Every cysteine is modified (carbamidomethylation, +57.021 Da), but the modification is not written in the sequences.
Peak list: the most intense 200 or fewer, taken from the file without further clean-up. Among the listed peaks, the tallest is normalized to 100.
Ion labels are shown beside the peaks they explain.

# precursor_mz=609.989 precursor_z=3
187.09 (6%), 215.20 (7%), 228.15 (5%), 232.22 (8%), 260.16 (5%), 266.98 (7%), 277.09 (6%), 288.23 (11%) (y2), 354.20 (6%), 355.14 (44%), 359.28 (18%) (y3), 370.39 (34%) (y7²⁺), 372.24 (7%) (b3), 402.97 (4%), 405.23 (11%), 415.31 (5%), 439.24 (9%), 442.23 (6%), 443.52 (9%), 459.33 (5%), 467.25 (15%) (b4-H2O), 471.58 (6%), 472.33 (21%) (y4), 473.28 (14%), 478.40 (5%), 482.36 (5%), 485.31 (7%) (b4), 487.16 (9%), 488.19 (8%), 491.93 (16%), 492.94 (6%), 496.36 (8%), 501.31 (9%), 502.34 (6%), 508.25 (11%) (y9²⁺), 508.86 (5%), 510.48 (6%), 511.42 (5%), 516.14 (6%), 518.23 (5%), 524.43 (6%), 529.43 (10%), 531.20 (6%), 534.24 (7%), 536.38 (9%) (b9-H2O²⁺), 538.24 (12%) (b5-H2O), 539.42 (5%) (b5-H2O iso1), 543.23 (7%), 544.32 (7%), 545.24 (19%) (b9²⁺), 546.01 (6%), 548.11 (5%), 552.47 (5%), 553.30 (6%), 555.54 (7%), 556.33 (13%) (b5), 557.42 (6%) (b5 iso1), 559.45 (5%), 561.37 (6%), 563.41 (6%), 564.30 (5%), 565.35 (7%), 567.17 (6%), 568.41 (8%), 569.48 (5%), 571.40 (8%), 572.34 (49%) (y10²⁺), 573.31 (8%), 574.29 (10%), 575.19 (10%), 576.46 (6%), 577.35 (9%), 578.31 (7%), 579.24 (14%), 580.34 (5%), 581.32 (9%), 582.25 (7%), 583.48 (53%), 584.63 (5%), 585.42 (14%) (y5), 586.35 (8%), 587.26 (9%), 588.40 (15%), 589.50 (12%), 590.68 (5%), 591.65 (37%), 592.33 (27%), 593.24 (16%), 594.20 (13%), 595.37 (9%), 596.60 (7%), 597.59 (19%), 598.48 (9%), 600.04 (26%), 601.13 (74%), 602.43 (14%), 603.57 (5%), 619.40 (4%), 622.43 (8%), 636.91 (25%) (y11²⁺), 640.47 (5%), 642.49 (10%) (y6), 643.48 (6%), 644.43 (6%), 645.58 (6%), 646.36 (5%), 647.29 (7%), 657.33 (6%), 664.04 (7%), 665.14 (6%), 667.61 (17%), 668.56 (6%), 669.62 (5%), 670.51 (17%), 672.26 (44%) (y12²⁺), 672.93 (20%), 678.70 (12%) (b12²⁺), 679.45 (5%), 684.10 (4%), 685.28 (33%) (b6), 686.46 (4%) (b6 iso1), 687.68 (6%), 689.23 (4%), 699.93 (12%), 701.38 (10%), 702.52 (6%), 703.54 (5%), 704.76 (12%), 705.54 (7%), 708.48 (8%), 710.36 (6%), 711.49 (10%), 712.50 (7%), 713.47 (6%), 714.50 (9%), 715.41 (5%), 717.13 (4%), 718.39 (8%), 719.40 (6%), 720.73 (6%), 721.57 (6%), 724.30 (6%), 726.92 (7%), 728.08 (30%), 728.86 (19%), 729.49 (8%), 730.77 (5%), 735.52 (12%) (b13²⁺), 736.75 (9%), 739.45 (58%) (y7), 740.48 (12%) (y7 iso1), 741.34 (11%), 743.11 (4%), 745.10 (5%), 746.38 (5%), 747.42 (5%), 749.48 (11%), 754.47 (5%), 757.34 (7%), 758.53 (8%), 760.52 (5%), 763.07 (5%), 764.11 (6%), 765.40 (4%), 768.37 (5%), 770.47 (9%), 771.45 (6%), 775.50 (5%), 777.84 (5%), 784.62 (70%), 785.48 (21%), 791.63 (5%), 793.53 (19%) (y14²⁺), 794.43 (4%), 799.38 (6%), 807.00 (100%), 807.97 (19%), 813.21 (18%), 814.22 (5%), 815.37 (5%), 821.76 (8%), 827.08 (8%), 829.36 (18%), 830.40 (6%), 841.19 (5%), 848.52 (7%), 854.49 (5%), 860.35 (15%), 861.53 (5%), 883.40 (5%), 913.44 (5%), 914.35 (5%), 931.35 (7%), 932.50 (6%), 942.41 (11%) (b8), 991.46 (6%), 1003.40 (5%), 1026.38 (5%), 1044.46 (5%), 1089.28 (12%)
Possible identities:
1. EIEIAEQEM(+15.99)PGLIALR	99%
Molecular formula: C79H134N20O27S; Calculated mass: 1826.9448 Da; Matched intensity: 22%; Residues whose order the peaks leave open: E1-I2, L15-R16

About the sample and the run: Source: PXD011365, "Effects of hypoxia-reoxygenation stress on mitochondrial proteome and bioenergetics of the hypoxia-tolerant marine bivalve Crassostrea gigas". The biological source of the sample is Magallana gigas. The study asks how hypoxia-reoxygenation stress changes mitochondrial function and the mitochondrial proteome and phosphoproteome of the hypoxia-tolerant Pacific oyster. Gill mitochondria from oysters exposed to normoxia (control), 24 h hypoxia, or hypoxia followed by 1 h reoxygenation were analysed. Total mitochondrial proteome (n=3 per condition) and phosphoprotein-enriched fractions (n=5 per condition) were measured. Experimental condition: material: gill mitochondria; extract: phosphoprotein-enriched mitochondrial proteins. The sample was digested using trypsin. Expect fragment mass errors of up to 0.5 m/z.